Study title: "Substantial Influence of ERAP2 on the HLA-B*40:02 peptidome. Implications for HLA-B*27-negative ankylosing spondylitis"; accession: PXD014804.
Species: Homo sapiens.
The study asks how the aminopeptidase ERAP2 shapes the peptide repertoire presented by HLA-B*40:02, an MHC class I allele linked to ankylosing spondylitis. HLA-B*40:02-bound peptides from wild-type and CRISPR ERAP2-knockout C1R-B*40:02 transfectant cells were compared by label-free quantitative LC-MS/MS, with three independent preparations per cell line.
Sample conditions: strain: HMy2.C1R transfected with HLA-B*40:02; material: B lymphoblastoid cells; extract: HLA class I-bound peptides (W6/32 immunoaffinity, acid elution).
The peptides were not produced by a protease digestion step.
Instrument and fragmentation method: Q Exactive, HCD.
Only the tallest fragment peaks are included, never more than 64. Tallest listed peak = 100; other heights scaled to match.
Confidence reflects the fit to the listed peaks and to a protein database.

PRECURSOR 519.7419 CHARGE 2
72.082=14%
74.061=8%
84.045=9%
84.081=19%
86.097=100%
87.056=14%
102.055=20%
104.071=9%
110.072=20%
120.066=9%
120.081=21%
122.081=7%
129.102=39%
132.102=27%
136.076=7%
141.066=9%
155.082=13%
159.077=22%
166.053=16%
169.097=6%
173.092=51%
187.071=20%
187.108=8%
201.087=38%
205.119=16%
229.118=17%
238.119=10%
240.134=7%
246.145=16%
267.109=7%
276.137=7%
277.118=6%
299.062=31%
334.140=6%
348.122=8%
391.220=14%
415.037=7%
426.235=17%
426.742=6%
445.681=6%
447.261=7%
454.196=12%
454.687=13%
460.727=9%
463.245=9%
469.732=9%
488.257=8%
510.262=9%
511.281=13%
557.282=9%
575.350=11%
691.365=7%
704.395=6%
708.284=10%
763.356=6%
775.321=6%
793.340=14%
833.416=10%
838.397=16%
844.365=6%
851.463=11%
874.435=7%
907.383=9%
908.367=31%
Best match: AEM(+15.99)KSTENL
Confidence in the match: confident
Modifications: oxidation on M3; Calculated monoisotopic mass: 1037.4699 Da; Mass error: -0.7 ppm; Explained intensity: 42%; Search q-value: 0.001; Source protein: 5'-3' DNA helicase ZGRF1 (ZGRF1, Q86YA3); Observed mass: 1037.469 Da; Residues whose order the peaks leave open: A1-E2, K4-E7
Peak annotations:
imm. T: 74.061
imm. E-H2O: 84.045
imm. K-NH3: 84.081
imm. L/I: 86.097
imm. N: 87.056
imm. E: 102.055
y1: 132.102
a2: 173.092
b2: 201.087
y2-NH3: 229.118
y2: 246.145
b3: 348.122
b8-NH3^2: 445.681
b8^2: 454.196
y6: 691.365
b7: 793.340
y7: 838.397
b8: 907.383
Likely also present: GEFEKGGKSV/2 at m/z 519.27, with b2 187.071, y2 205.119, b3 334.140, y6 575.350, y7 704.395, b8 833.416, y8 851.463